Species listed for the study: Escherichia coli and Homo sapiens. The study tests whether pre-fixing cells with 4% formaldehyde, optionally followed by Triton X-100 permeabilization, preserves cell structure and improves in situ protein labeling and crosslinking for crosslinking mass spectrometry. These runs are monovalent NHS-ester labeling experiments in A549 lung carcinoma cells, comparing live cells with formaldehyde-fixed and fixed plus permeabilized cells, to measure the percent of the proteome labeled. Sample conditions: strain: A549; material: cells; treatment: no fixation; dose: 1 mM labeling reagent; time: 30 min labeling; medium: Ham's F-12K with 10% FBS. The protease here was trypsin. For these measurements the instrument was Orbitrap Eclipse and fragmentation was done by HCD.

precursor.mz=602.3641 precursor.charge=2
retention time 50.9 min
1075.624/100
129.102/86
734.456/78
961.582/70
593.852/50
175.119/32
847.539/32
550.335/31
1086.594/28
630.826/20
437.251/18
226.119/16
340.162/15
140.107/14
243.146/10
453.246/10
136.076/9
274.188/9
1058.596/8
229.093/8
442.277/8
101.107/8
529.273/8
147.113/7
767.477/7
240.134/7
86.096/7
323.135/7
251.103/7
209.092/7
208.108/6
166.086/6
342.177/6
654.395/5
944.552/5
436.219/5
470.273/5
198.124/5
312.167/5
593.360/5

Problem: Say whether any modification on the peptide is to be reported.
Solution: Yes, it has propionylation on K5.

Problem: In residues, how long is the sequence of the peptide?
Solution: Residue count: 9.

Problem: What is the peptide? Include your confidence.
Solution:
1. KNNIK[Propionyl]LYVR, 90%

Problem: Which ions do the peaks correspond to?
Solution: 175.119 y1, 274.188 y2, 437.251 y3, 550.335 y4, 734.456 y5, 847.539 y6, 961.582 y7, 1075.624 y8, 243.146 b2, 470.273 b4, 654.395 b5, 767.477 b6, 944.552 y7-NH3, 1058.596 y8-NH3, 226.119 b2-NH3, 340.162 b3-NH3, 453.246 b4-NH3, 101.107 a1, 442.277 a4, 593.360 parent-H2O^2+, 593.852 parent-NH3^2+, 229.093 internal-NN, 342.177 internal-NNI, 86.096 imm. L/I, 136.076 imm. Y